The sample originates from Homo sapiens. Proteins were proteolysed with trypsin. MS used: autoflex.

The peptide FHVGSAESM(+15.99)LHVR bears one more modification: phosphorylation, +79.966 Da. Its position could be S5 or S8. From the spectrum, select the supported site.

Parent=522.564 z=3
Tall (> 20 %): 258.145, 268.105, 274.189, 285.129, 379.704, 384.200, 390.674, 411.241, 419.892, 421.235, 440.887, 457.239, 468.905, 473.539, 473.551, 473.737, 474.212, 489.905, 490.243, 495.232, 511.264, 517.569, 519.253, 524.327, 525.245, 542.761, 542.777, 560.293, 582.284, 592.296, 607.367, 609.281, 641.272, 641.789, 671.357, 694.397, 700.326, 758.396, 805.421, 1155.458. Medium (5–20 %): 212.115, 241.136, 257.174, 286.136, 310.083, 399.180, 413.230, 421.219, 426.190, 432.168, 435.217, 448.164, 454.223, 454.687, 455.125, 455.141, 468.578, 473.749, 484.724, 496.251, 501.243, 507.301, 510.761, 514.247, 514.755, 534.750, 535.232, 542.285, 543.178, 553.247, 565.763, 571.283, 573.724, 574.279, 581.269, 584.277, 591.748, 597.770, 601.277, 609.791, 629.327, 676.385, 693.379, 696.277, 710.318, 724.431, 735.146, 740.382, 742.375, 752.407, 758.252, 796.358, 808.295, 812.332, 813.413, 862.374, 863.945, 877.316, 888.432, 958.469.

The modification must be on S5, not on S8, to fit y6^2 at 379.704, y6 at 758.396 and b7 at 808.295. The residue carrying it is S5: FHVGS(+79.97)AESM(+15.99)LHVR.

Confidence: confident
Annotation: 212.115 b4-18^2 | 274.189 y2 | 285.129 b2 | 379.704 y6^2 | 384.200 b3 | 399.180 b8-98^2 | 411.241 y3 | 435.217 y7-18^2 | 448.164 b8^2 | 473.539 y12^3 | 489.905 prec-98^3 | 490.243 prec-98^3 isotope | 507.301 y4-17 | 514.247 y9-98^2 | 524.327 y4 | 542.761 y10-98^2 | 581.269 b6-98 | 591.748 y10^2 | 592.296 y11-98^2 | 597.770 b11-98^2 | 609.281 y11-64^2 | 641.272 y11^2 | 671.357 y5 | 694.397 y6-64 | 696.277 b12^2 | 710.318 b7-98 | 740.382 y6-18 | 758.396 y6 | 808.295 b7 | 877.316 b8-18 | 958.469 y8 | 1155.458 b10